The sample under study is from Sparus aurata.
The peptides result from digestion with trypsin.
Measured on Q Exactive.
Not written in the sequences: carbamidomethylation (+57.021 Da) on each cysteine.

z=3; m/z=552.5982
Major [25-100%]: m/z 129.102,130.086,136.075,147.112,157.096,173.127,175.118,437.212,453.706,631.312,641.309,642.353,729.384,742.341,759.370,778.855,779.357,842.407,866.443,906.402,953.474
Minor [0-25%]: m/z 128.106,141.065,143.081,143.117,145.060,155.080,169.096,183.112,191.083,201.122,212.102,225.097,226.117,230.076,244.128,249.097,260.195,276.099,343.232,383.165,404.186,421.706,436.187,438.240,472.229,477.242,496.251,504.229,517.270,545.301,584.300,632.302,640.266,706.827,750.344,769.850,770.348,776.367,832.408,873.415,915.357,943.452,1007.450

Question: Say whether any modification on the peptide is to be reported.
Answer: No, nothing to report.

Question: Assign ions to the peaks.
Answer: 147.11 (y1 +K), 260.20 (y2 +I), 545.30 (y6), 642.35 (y7 +P), 729.38 (y8 +S), 866.44 (y9 +H), 953.47 (y10 +S), 477.24 (y10^2), 641.31 (y13^2 +DNV), 706.83 (y14^2 +M), 750.34 (y15^2 +S), 778.86 (y16^2 +G), 157.10 (b2 +VG), 244.13 (b3 +S), 130.09 (y1-17), 632.30 (y13-18^2), 769.85 (y16-18^2), 770.35 (y16-17^2), 226.12 (b3-18), 129.10 (a2), 145.06 (int GS), 155.08 (int PG), 212.10 (int PGG), 225.10 (int SH), 230.08 (int DN), 276.10 (int GSM), 383.17 (int PGGGN), 496.25 (int PGGGNI), 779.36 (y16^2 iso1)

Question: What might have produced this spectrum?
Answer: VGSMDNVSHSPGGGNIK [confident]

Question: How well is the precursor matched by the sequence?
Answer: Taking 552.5984 as the calculated m/z, the error equals -0.3 ppm.

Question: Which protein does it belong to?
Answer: Microtubule-associated protein (A0A671YIS6), residues 112 to 128.

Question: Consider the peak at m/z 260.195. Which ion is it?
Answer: m/z 260.195 represents y2, namely the last 2 residues (IK), charge 1+.